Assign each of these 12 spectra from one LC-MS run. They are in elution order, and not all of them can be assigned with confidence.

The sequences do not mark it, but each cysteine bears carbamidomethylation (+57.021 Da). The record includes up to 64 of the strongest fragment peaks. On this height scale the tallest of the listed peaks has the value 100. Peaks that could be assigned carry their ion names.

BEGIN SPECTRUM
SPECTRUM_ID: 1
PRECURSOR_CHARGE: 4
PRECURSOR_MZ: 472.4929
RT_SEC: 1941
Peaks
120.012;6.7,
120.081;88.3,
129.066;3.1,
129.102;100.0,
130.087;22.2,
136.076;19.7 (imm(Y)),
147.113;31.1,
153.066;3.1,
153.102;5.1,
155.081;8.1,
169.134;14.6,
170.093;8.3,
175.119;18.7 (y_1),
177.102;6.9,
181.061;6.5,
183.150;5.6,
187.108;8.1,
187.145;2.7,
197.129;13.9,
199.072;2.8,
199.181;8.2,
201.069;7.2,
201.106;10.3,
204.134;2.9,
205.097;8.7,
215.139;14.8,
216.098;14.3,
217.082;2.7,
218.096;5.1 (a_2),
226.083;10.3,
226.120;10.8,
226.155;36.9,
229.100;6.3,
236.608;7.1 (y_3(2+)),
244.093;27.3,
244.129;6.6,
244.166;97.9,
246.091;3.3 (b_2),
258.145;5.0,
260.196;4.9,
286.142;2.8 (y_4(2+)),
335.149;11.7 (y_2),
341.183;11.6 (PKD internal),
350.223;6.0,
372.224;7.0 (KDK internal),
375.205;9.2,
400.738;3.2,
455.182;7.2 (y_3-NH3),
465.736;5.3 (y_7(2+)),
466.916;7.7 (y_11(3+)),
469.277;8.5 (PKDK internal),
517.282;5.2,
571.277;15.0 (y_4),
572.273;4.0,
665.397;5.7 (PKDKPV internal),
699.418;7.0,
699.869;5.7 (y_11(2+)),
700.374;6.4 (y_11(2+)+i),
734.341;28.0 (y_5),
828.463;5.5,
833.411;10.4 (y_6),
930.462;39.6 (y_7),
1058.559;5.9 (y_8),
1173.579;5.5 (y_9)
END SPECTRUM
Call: MNEIPKDKPVYVHCR as its M+1 isotope (confidence 99%)

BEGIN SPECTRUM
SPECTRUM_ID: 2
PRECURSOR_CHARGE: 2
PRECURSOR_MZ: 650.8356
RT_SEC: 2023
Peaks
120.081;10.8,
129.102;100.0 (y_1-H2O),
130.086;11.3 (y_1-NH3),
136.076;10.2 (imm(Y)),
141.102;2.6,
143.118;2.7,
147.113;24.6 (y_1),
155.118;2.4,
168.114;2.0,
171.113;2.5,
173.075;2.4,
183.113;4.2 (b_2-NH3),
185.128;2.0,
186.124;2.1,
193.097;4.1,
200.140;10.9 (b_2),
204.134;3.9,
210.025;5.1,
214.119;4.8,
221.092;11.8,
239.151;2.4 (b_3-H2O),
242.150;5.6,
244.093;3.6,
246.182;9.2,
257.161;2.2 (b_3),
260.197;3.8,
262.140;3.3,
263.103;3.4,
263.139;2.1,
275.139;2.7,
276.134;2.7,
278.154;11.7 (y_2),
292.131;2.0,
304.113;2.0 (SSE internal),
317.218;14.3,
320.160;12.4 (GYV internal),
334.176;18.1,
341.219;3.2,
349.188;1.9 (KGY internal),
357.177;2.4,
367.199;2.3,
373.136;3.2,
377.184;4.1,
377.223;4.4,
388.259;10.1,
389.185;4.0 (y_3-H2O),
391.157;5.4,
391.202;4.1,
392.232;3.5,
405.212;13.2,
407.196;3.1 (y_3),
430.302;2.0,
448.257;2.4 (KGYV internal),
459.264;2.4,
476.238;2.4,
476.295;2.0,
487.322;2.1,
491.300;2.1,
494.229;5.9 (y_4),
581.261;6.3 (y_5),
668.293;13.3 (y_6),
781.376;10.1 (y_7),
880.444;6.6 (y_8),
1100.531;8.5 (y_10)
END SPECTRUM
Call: AKGYVISSSEMK as its M+1 isotope (confidence 99%)

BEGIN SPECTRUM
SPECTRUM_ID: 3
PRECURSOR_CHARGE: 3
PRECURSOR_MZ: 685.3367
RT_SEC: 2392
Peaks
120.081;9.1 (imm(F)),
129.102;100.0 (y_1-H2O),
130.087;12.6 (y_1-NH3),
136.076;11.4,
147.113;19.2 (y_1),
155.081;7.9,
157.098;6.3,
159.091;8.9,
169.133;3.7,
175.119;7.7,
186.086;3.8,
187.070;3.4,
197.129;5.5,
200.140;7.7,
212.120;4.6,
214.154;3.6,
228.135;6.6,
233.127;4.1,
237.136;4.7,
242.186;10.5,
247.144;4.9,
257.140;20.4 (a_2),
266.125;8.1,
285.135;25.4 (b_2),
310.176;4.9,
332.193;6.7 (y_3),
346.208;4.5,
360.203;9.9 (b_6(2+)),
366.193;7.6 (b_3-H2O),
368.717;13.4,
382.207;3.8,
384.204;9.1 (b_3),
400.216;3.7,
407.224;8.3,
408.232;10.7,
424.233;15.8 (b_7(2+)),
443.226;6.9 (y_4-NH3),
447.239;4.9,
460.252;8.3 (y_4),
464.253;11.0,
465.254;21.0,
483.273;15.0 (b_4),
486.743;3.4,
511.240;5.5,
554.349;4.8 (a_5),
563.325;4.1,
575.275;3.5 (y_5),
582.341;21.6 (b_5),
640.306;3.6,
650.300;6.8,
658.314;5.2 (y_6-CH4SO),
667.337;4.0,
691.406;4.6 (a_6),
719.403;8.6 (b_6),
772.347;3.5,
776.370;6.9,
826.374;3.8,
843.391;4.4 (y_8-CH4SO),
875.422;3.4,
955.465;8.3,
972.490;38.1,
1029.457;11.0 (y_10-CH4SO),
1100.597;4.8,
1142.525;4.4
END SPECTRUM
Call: HFVVVHQIGEANM[Oxidation]DQGQK as its M+1 isotope (confidence 98%)

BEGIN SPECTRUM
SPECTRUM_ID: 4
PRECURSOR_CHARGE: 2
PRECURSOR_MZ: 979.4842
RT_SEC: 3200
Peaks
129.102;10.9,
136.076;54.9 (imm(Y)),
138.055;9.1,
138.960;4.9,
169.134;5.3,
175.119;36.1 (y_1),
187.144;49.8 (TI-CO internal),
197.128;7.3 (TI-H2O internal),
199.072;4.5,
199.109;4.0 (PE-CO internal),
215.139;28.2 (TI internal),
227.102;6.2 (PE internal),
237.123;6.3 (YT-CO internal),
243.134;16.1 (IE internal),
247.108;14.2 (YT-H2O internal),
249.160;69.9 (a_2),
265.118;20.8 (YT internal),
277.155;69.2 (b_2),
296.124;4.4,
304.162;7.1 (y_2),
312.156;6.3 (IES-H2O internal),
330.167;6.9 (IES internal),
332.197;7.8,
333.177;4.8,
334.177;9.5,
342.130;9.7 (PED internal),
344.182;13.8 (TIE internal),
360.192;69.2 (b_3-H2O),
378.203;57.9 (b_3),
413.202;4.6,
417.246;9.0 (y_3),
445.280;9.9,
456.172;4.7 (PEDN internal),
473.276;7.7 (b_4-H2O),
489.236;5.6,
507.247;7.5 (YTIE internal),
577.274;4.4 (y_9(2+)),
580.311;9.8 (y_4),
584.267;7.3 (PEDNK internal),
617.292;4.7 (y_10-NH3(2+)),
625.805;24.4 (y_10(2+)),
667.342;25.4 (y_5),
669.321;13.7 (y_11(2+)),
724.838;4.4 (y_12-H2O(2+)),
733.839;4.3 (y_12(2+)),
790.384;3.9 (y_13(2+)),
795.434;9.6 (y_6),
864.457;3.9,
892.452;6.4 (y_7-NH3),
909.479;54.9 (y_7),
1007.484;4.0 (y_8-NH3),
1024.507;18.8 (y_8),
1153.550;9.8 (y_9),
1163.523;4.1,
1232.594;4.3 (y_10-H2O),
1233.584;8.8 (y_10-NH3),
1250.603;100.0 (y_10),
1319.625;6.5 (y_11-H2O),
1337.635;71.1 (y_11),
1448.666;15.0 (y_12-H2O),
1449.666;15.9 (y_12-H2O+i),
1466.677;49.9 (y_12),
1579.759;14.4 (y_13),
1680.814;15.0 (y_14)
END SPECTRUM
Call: IYTIESPEDNKSYLER as its M+1 isotope (confidence 99%)

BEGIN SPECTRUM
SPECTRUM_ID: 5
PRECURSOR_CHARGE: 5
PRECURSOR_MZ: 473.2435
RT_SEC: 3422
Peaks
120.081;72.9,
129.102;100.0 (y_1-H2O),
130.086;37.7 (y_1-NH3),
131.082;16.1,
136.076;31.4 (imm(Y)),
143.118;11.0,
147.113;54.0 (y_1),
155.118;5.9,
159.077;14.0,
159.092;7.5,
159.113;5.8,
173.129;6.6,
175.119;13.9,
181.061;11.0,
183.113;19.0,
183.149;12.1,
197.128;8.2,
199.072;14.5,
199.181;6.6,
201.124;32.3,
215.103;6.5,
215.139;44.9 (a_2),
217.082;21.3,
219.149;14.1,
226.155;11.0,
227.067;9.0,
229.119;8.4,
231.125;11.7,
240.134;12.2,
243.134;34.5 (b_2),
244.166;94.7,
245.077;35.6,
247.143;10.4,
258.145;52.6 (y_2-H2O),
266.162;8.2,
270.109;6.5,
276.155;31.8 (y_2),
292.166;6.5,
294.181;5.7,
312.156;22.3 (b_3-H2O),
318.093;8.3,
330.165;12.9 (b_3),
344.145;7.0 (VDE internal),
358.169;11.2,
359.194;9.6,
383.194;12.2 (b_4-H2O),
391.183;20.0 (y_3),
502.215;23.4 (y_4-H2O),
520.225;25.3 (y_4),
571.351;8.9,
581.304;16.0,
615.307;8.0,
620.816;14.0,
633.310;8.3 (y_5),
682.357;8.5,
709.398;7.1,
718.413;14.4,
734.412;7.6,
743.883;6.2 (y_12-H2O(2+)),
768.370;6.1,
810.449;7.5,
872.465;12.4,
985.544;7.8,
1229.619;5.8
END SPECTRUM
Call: IESAVDEIYKHKDSLIEDEK as its M+1 isotope (confidence 90%)

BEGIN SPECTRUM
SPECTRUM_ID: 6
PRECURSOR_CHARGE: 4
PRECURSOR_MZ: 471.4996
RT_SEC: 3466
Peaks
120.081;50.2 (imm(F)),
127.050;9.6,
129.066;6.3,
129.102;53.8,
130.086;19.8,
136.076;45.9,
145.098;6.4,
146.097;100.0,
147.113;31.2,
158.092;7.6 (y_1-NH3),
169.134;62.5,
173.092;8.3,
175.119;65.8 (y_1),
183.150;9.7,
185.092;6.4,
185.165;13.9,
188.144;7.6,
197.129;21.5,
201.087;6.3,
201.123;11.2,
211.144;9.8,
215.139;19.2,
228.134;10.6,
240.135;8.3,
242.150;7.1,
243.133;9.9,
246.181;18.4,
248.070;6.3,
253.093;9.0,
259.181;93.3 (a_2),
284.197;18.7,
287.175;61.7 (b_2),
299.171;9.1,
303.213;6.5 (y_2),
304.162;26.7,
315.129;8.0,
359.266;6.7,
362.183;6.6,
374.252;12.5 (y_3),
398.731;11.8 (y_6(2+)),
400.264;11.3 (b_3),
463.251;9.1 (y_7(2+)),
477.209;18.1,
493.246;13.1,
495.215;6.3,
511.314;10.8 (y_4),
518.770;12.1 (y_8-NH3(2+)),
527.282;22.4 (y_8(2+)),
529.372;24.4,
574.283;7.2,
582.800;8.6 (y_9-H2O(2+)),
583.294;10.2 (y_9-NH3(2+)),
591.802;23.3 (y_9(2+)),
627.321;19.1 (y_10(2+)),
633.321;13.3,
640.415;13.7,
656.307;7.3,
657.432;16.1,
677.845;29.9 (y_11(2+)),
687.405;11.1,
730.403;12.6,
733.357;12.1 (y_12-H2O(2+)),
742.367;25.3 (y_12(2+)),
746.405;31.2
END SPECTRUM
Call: [Delta:H(2)C(2)]-IFIETAEQEREHAKR (confidence 75%)

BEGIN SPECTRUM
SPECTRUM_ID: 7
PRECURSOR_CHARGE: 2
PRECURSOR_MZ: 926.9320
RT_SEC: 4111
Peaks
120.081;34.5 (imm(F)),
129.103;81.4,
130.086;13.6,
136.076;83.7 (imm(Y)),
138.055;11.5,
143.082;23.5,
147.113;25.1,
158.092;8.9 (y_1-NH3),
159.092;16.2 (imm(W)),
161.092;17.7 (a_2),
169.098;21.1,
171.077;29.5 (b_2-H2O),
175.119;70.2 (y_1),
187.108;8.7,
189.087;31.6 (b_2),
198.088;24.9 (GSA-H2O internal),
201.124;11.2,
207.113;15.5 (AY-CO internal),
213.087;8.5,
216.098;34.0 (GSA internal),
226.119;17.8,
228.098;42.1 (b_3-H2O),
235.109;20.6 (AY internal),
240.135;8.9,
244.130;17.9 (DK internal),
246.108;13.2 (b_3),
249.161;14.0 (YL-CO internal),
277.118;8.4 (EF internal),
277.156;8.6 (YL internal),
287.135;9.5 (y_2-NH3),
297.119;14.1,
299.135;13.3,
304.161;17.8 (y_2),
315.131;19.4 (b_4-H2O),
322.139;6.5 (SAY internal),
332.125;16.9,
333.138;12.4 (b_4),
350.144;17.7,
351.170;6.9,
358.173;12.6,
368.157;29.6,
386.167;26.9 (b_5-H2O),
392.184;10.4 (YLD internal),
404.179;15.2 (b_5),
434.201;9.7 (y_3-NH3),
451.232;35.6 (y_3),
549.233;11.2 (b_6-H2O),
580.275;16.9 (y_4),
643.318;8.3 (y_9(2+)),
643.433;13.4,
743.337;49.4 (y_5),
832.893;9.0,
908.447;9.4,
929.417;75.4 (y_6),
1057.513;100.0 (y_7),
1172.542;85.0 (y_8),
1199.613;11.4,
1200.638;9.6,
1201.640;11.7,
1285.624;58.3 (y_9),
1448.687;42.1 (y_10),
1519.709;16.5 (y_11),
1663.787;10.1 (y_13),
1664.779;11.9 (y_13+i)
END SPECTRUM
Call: STGSAYLDKWYEFER as its M+1 isotope (confidence 99%)

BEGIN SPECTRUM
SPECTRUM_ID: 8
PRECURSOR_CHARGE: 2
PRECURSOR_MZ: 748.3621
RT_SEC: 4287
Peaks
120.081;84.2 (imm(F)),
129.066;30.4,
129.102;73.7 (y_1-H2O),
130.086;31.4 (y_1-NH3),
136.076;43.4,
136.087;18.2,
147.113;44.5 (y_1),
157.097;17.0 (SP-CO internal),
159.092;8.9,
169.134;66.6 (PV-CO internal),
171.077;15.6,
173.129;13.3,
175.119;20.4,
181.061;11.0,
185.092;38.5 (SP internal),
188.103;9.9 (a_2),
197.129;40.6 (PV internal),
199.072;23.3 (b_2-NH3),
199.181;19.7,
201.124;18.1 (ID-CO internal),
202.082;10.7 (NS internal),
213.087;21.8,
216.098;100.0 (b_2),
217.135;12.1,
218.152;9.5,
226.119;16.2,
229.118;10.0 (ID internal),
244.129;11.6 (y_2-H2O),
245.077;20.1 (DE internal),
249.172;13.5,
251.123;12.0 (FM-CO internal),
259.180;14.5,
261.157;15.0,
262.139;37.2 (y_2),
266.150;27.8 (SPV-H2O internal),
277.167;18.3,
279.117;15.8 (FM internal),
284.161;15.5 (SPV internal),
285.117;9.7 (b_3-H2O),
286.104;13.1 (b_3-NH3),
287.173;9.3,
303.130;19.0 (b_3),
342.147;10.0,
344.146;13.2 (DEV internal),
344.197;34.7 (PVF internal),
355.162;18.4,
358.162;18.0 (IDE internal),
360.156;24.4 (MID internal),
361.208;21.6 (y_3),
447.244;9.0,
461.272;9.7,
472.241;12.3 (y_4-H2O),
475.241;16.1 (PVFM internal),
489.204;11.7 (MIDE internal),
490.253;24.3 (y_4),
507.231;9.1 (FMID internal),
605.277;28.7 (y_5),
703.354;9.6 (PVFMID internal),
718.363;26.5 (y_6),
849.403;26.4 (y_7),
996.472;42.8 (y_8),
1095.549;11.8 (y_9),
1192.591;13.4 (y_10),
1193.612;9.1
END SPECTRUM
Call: TNSPVFMIDEVDK as its M+1 isotope (confidence 99%)

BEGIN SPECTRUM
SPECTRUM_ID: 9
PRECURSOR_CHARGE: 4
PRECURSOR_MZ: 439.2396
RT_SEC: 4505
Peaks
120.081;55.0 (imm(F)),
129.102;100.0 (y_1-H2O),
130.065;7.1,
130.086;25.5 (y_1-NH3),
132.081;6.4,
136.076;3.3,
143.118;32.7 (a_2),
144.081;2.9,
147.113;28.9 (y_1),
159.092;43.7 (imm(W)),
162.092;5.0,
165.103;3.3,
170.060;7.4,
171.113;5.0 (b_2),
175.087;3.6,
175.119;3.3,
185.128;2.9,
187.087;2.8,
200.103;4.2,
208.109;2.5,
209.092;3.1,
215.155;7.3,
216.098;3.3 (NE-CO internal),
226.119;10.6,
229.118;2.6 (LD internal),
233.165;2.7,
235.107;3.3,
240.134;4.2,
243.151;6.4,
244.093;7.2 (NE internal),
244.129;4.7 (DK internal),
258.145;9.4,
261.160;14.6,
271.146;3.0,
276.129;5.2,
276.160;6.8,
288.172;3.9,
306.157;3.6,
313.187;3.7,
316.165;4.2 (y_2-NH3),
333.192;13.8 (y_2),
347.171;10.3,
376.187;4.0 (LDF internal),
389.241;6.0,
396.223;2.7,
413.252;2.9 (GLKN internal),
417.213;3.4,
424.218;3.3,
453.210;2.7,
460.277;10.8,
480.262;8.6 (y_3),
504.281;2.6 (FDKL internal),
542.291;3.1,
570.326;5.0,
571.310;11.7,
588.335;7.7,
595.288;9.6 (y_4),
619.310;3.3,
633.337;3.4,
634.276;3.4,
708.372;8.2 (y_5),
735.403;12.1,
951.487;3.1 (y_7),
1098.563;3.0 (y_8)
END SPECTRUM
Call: IGLKNEFDKLDFWK as its M+1 isotope (confidence 99%)

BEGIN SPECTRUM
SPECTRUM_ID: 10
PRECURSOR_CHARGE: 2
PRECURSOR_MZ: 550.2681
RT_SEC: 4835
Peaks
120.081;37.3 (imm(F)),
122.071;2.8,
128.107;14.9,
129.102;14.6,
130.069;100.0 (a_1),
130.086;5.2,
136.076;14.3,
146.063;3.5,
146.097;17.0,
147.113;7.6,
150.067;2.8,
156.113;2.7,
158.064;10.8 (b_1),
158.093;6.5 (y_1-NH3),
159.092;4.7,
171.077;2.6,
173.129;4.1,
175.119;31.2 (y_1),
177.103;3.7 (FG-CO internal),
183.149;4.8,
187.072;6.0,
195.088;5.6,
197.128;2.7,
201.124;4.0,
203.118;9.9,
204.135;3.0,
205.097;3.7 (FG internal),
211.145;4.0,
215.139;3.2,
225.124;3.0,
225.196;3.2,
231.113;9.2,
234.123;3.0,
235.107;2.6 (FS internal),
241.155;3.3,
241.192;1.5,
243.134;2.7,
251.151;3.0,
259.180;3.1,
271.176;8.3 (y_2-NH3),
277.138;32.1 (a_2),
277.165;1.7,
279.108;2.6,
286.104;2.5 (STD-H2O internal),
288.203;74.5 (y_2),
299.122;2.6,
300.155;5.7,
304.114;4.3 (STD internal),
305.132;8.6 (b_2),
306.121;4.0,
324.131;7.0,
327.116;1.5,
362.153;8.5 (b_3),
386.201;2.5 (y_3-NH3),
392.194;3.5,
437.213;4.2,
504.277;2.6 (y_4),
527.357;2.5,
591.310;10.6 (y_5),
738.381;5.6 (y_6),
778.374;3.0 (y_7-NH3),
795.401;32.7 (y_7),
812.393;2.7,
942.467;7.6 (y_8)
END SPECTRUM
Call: [Delta:H(2)C(2)]-MFGFSTDLR (confidence 90%)

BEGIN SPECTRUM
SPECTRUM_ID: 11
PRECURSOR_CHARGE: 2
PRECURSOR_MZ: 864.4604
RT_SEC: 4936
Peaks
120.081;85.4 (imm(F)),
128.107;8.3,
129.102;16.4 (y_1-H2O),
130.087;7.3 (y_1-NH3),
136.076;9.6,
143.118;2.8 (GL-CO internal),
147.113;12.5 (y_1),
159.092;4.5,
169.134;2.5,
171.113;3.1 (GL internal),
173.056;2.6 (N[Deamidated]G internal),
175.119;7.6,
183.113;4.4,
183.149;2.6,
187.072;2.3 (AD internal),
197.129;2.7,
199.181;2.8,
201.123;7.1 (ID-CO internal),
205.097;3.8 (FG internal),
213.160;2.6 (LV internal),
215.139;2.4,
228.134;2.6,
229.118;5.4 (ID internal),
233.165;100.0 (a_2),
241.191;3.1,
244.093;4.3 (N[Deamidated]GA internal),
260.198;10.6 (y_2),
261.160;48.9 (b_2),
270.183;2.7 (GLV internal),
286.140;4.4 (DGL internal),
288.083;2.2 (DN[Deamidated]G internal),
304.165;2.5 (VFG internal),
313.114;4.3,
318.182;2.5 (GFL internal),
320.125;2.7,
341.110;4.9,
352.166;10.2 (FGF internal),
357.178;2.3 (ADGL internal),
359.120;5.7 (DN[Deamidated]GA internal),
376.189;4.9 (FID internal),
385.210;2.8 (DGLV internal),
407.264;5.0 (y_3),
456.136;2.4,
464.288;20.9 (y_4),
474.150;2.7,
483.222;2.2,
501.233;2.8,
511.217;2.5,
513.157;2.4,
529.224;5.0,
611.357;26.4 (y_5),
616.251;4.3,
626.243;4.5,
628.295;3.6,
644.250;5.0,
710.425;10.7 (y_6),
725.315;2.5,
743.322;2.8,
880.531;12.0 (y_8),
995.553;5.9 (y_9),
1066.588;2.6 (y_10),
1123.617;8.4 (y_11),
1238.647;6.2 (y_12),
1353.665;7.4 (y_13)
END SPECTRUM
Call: LFIDN[Deamidated]GADGLVFGFLK as its M+1 isotope (confidence 90%)

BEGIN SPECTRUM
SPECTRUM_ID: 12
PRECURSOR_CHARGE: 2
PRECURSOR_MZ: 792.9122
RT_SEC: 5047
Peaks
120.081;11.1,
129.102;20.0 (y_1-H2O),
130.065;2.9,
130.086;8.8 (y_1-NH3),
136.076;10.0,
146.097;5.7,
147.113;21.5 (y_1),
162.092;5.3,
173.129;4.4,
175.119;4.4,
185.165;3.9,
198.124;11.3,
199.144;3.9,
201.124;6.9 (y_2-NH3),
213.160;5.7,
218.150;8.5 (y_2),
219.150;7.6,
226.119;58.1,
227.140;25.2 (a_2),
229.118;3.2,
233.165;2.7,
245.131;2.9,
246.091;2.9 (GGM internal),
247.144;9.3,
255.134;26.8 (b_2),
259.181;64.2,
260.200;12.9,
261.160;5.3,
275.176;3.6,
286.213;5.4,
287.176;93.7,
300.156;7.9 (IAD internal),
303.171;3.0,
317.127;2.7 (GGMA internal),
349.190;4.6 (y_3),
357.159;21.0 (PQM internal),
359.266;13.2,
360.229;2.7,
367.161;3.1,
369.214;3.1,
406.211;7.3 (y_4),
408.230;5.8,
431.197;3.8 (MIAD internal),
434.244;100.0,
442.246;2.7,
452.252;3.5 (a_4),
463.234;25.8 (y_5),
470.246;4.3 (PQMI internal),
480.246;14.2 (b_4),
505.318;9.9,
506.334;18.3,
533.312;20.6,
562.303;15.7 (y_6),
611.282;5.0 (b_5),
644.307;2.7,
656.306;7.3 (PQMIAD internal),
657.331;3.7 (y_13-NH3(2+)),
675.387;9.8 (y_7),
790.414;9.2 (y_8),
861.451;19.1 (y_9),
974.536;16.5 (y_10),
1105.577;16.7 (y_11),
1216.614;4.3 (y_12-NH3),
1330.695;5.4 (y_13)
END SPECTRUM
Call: [Delta:H(2)C(2)]-LDPQMIADIVGGMAK (confidence 90%)

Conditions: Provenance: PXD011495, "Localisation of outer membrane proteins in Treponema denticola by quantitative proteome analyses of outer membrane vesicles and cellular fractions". The sample was taken from Treponema denticola ATCC 35405. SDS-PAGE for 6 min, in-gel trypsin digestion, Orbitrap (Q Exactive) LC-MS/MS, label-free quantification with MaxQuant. Conditions of this sample: strain: ATCC 35405. The digest was prepared with trypsin. Acquired on Q Exactive with HCD.